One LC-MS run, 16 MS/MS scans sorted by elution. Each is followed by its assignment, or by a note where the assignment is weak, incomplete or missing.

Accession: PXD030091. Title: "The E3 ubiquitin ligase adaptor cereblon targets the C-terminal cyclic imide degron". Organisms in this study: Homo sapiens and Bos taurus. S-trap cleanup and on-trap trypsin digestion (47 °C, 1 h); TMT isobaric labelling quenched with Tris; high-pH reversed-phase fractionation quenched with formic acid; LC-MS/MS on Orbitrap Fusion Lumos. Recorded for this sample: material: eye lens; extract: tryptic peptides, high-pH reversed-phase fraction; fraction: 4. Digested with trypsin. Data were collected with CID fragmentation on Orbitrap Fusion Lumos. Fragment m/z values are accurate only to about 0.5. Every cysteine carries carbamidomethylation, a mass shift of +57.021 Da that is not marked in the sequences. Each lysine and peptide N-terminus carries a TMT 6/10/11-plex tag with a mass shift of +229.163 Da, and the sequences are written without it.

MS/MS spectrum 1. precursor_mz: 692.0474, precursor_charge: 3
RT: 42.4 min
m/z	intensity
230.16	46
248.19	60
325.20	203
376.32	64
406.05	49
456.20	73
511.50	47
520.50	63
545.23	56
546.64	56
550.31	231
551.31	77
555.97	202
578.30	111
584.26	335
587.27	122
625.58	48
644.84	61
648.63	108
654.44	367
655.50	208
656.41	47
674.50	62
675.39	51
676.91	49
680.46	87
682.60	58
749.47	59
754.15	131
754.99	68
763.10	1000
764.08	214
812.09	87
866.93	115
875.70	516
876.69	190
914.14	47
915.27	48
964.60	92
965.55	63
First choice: KCYEAGMTLGEK
Certainty: 65%
Explained peaks:
y1 376.32
b4++ 520.50
b5++ 555.97
b6++ 584.26
b1 587.27
y7 964.60
y7 iso1 965.55

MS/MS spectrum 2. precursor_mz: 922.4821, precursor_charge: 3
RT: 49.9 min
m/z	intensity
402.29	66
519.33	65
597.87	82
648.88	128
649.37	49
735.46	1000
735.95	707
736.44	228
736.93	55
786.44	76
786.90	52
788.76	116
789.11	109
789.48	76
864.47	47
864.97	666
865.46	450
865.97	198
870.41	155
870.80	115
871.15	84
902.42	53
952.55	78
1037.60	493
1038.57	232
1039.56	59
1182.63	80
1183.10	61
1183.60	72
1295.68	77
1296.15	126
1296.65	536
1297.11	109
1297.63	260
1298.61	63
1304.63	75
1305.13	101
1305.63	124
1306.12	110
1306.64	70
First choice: GDYKDSGDFGAPQPQVQSVRR
Certainty: 90%
Mods: only the fixed ones; Elemental formula: C114[13C]8H191N33[15N]2O38; Calculated mass: 2764.4298 Da; Share of listed intensity explained: 53%; Protein match: Beta-crystallin B2 (CRYBB2, P02522)
Explained peaks:
b2 402.29
b5++ 519.33
y10++ 597.87
b8++ 648.88
y13++ 735.46
b11++ 786.44
y19+++ 788.76
y16++ 864.97
y8-NH3 952.55
b5 1037.60
b5 iso1 1038.57
y19++ 1182.63
b20++ 1296.15
b8 1296.65
y12-NH3 1305.63

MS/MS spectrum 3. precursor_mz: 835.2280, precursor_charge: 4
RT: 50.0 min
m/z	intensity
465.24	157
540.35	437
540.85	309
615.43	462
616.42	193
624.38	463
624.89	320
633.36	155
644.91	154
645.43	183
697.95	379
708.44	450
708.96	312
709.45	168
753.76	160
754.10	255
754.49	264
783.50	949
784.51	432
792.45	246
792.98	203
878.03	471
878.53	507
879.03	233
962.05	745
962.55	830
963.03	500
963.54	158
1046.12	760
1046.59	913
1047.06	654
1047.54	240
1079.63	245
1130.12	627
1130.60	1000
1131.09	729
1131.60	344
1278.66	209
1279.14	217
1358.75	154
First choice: GKAGPPPGPAPGSGPAPAPAPAPAQPAPAAK
Certainty: 60%
Explained peaks:
y9++ 540.35
y4 615.43
y11++ 624.38
b10++ 644.91
y13++ 708.44
b4-H2O 754.49
y6 783.50
y6 iso1 784.51
y15++ 792.45
b16++ 878.03
b18++ 962.55
b20++ 1046.12
y9 1079.63
b22++ 1130.60
b25++ 1278.66

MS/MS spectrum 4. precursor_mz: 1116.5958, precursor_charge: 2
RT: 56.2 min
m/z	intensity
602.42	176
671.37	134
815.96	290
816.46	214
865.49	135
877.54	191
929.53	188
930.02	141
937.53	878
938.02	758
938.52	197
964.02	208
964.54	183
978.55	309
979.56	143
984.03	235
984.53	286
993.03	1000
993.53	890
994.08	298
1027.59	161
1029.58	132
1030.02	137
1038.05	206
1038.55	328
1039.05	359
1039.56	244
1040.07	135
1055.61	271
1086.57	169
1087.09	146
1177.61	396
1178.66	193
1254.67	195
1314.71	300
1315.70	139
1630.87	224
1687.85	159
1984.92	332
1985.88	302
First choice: unassigned

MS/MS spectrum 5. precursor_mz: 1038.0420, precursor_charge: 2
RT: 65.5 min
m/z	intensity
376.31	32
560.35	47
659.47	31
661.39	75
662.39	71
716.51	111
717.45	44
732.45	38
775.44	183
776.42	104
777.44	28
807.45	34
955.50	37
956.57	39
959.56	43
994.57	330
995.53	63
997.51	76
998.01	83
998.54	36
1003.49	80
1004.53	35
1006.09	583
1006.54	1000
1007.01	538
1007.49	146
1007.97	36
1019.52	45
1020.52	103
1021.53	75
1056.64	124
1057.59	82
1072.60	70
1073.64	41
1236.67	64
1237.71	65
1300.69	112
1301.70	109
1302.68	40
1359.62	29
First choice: MAQTNPM(+15.99)PGSVGPWK
Certainty: 90%
Mods: oxidation on M7; Elemental formula: C86[13C]8H149N21[15N]2O25S2; Calculated mass: 2074.0745 Da; Share of listed intensity explained: 24%; Protein match: Beta-crystallin A3 (CRYBA1, P11843)
Explained peaks:
y1 376.31
b3 560.35
y3 659.47
b4 661.39
y4 716.51
y4 iso1 717.45
b5 775.44
b5 iso1 776.42
y7 959.56
b7 1019.52
y8 1056.64
y8 iso1 1057.59
y10 1300.69
y10 iso1 1301.70
b11 1359.62

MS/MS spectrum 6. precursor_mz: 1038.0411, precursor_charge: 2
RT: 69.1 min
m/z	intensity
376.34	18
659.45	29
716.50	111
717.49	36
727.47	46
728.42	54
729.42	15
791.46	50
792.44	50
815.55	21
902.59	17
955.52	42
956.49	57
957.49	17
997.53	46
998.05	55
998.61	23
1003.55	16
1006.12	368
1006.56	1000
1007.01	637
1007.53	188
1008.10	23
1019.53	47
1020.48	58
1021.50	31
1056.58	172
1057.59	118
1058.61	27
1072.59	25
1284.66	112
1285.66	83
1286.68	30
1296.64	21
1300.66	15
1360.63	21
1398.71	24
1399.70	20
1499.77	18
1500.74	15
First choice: M(+15.99)AQTNPMPGSVGPWK
Certainty: 90%
Mods: oxidation on M1; Elemental formula: C86[13C]8H149N21[15N]2O25S2; Calculated mass: 2074.0745 Da; Share of listed intensity explained: 21%; Protein match: Beta-crystallin A3 (CRYBA1, P11843)
Explained peaks:
y1 376.34
y4 716.50
y4 iso1 717.49
b5 791.46
y5 815.55
y6 902.59
b7 1019.53
y8 1056.58
y8 iso1 1057.59
y10 1284.66
y10 iso1 1285.66

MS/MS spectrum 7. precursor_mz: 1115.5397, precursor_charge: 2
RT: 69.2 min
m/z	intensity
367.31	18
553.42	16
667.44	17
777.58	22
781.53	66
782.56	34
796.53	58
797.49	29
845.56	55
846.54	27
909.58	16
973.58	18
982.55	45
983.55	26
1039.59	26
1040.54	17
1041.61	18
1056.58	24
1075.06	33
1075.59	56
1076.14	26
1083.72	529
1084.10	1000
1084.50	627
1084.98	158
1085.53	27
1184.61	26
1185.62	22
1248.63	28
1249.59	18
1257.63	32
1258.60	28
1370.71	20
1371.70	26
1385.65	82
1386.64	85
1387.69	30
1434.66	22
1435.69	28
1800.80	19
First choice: HWNEWGAFQPQM(+15.99)QAVR
Certainty: 90%
Mods: oxidation on M12; Elemental formula: C98[13C]4H145N28[15N]O26S; Calculated mass: 2229.0741 Da; Share of listed intensity explained: 19%; Protein match: Beta-crystallin B1 (CRYBB1, P07318)
Explained peaks:
b1 367.31
b2 553.42
b3 667.44
b4 796.53
b4 iso1 797.49
y7 845.56
y7 iso1 846.54
y8 973.58
b5 982.55
b5 iso1 983.55
b6 1039.59
b6 iso1 1040.54
y11 1248.63
y11 iso1 1249.59
b8 1257.63
b8 iso1 1258.60
b9 1385.65
b9 iso1 1386.64
y12 1434.66

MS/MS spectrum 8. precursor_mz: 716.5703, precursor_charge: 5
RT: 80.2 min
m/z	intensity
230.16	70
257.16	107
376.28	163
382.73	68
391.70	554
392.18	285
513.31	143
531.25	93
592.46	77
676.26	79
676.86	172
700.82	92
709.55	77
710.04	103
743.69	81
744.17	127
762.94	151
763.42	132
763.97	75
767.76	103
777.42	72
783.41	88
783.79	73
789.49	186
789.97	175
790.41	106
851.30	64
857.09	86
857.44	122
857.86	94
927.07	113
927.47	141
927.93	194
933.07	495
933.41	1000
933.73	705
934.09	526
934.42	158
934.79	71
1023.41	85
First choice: WDAWSNSHHSDSLLSLRPLHIDGPDHK
Certainty: 90%
Mods: only the fixed ones; Elemental formula: C154[13C]8H242N44[15N]2O46; Calculated mass: 3577.8220 Da; Share of listed intensity explained: 28%; Protein match: Beta-crystallin B3 (CRYBB3, P19141)
Explained peaks:
y2++ 257.16
y1 376.28
y5++ 391.70
y2 513.31
b2 531.25
y19+++ 789.49
y13++ 857.86
b14++ 933.73

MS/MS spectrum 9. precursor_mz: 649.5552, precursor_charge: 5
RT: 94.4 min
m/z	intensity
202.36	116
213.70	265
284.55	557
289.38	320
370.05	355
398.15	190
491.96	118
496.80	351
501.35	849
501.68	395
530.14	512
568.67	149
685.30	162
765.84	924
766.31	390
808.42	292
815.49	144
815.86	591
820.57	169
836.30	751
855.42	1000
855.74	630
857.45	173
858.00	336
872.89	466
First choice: SHGGLGGSYKVIVYEMENFQGKR
Certainty: 90%
Mods: only the fixed ones; Elemental formula: C137[13C]12H234N35[15N]3O40S; Calculated mass: 3242.7479 Da; Share of listed intensity explained: 60%; Protein match: Beta-crystallin B3 (CRYBB3, P19141)
Explained peaks:
b4++ 284.55
a1 289.38
b6++ 370.05
b7++ 398.15
b11+++ 501.35
y10++ 765.84
b12++ 808.42
y11++ 815.86
y17+++ 836.30
y18+++ 855.42
b13++ 858.00

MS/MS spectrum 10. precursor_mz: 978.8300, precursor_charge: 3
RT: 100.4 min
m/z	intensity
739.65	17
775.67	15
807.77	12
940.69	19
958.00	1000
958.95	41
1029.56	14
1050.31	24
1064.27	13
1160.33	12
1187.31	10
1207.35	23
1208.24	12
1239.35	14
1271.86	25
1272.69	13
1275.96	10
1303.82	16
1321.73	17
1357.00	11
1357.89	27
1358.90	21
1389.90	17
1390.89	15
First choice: VEGGTWAVYERPNFAGYM(+15.99)YILPR
Certainty: 90%
Mods: oxidation on M18; Elemental formula: C134[13C]4H201N32[15N]O36S; Calculated mass: 2933.4737 Da; Share of listed intensity explained: 0%; Protein match: Gamma-crystallin S (CRYGS, P06504)
Explained peaks: nothing assigned

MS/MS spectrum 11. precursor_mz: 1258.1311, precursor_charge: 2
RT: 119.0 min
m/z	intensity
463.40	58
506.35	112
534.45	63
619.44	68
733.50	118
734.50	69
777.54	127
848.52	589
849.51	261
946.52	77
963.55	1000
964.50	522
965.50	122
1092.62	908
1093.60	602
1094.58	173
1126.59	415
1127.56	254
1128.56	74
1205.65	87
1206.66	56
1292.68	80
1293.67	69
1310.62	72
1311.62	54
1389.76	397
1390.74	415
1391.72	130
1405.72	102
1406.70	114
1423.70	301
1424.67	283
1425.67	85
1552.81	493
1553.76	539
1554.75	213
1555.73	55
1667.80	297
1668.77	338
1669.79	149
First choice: FELNDDYPSLPSMGWASK
Certainty: 99%
Mods: only the fixed ones; Elemental formula: C109[13C]8H173N23[15N]2O34S; Calculated mass: 2514.2507 Da; Share of listed intensity explained: 89%; Protein match: Beta-crystallin A2 (CRYBA2, P26444)
Explained peaks:
y2 463.40
b2 506.35
y3 534.45
b3 619.44
b4 733.50
b4 iso1 734.50
y5 777.54
b5 848.52
b5 iso1 849.51
b6-NH3 946.52
b6 963.55
b6 iso1 964.50
y8 1092.62
y8 iso1 1093.60
b7 1126.59
b7 iso1 1127.56
b8-H2O or y9 1205.65
y10 or b9-H2O 1292.68
b9 1310.62
b9 iso1 1311.62
y11 1389.76
y11 iso1 1390.74
b10-H2O 1405.72
b10-NH3 1406.70
b10 1423.70
b10 iso1 1424.67
y12 1552.81
y12 iso1 1553.76
y13 1667.80
y13 iso1 1668.77

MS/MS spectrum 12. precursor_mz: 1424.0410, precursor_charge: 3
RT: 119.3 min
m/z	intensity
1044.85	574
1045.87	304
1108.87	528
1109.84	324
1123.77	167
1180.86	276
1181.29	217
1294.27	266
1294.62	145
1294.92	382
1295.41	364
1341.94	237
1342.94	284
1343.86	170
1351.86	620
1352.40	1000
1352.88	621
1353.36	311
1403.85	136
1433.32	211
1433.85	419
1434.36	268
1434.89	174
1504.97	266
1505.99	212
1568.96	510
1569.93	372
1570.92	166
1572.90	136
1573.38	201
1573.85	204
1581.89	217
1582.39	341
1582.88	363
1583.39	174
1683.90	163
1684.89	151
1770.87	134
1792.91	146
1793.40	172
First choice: VTLFEGENFQGCKFELNDDYPSLPSM(+15.99)GWASK
Certainty: 60%
Explained peaks:
b18++ 1294.27
b19-H2O++ 1342.94
b19++ 1351.86
b20++ 1433.32
y12 1568.96
y12 iso1 1569.93
b23-H2O++ 1572.90
b23++ 1581.89
y13 1683.90
y13 iso1 1684.89

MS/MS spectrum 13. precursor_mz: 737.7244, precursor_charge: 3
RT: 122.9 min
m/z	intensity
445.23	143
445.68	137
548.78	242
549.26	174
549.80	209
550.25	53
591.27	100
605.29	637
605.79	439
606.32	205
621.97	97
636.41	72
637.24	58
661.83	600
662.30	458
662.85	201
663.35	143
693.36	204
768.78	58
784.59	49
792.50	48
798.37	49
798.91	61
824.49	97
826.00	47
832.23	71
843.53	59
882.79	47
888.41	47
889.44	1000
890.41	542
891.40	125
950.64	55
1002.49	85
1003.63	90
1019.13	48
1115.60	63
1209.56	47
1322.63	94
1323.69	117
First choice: LAM(+15.99)QEFMILPVGAENFR
Certainty: 55%
Other contenders: LAMQEFM(+15.99)ILPVGAENFR [35%]
Protein match: Alpha-enolase (ENO1, Q9XSJ4)
Explained peaks, assuming the first:
y8++ 445.23
b7++ 548.78
b8++ 605.29
y5 636.41
b9++ 661.83
y6 693.36
y7 792.50
y14++ 826.00
b14++ 888.41
y8 889.44
y8 iso1 890.41
y9 1002.49
b16++ 1019.13
y10 1115.60
b8 1209.56
b9 1322.63

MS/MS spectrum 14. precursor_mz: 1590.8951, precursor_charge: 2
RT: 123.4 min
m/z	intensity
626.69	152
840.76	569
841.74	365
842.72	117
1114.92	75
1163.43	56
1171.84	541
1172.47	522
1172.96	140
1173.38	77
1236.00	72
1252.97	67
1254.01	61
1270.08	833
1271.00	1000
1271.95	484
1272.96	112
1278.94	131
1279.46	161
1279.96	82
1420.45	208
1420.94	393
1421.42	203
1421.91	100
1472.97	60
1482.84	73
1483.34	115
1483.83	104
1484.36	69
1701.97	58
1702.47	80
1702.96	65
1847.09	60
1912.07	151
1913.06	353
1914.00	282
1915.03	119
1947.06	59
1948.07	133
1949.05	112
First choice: IPADVDPLAITSSLSSDGVLTVNGPRK
Certainty: 60%
Explained peaks:
b4 626.69
b6 840.76
b6 iso1 841.74
y10-NH3 1252.97
y10-NH3 iso1 1254.01
y10 1270.08
b17 1912.07
y17 1947.06

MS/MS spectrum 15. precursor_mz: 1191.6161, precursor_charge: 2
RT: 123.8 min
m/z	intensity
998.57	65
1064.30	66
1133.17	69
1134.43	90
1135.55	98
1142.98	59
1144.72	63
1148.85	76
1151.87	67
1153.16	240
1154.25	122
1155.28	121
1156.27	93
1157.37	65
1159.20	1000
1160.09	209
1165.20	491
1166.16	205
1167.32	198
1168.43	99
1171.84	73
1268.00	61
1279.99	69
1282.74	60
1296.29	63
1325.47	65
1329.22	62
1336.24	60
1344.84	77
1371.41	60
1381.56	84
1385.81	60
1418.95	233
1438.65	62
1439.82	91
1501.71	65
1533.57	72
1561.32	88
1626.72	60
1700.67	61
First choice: not identified

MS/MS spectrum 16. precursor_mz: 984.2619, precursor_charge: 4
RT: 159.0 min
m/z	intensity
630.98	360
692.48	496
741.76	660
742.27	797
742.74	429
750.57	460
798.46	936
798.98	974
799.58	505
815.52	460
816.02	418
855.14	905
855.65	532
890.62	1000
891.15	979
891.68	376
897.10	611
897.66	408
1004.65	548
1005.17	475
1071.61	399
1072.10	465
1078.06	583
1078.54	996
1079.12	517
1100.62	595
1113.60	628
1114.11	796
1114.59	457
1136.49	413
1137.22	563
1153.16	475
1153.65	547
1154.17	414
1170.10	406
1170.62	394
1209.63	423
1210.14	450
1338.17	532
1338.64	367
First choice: no reliable match